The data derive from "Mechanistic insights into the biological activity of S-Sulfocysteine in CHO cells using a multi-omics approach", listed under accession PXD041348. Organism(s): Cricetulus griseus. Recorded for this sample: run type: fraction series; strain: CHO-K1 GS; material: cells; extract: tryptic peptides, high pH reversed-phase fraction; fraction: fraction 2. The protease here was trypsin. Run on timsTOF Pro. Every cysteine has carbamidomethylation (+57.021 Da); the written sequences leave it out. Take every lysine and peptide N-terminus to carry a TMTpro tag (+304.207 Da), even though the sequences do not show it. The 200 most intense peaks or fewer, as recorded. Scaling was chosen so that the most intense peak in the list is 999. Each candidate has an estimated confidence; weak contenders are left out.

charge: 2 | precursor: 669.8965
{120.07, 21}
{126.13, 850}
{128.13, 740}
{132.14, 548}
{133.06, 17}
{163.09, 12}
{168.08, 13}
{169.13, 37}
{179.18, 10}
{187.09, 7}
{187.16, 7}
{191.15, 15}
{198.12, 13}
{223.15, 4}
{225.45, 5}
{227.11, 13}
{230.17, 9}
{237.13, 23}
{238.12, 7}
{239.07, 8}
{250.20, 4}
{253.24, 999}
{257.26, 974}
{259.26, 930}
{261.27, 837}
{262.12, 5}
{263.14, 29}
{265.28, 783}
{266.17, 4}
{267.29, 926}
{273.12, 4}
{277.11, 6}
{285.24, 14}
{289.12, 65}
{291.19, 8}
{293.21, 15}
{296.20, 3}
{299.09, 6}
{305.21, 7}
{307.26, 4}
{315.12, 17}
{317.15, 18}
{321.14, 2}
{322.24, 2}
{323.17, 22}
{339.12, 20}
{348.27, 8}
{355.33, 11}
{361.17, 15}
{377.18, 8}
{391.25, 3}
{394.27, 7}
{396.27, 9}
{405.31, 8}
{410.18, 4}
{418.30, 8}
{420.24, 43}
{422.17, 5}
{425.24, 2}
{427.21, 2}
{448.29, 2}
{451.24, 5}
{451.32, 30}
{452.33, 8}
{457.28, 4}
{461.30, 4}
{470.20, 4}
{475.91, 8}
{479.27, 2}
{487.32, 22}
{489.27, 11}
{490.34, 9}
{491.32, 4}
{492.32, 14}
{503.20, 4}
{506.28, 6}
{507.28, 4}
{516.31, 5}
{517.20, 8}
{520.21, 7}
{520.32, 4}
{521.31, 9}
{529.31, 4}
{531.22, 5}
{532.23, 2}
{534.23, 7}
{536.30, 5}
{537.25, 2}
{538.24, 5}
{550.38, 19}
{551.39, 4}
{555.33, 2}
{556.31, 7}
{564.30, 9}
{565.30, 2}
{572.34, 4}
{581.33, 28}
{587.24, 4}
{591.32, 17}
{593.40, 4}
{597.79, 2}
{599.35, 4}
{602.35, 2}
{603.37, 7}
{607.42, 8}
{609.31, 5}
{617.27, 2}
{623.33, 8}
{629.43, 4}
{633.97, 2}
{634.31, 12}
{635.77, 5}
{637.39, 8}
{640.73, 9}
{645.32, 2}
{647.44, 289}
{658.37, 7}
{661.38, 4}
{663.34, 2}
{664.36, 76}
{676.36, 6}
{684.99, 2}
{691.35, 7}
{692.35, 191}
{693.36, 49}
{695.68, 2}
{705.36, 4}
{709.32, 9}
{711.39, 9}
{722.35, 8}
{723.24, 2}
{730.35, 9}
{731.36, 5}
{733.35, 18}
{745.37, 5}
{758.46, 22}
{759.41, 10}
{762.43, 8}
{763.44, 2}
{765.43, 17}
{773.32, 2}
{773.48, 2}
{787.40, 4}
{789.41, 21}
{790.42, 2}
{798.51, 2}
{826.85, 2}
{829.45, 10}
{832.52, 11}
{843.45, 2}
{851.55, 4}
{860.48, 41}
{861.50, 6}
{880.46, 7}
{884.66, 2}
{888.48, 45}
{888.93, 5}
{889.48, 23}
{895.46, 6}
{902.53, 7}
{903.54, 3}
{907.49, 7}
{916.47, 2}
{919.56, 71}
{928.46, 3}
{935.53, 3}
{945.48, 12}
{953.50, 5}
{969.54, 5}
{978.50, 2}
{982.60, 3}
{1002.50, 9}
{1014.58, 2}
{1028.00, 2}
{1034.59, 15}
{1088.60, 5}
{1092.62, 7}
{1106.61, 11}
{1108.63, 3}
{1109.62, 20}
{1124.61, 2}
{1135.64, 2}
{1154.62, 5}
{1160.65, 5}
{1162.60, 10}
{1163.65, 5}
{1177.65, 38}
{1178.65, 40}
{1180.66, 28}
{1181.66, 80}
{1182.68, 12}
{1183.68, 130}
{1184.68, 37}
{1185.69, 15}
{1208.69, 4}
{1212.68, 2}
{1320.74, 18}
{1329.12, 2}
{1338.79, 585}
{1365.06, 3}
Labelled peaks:
- y1, 451.32
- y2, 550.38
- y3, 647.44
- y5, 832.52
- y6, 919.56
- b1, 420.24
- b3, 564.30
- b4, 692.35
- b5, 789.41
- b6, 888.48
- y3-H2O, 629.43
- y4-NH3, 758.46
- y6-NH3, 902.53
- b2-H2O, 489.27
- a2, 479.27
- a3, 536.30
- a4, 664.36
- a6, 860.48
- precursor-NH3++, 661.38
- precursor, 1338.79
- cleaved tag, 305.21
- reporter, 126.13
- reporter, 128.13
- reporter, 132.14
- y1 isotope, 452.33
- y2 isotope, 551.39
- b3 isotope, 565.30
- b4 isotope, 693.36
- b6 isotope, 889.48
- y6-NH3 isotope, 903.54
Peptide call: DSGQPVK, 0.90
Modifications: only the fixed ones; Chemical formula: C46[13C]14H101N11[15N]4O18; Monoisotopic mass: 1337.7800 Da; Protein's organism: Cricetulus griseus; Observed mass: 1337.778 Da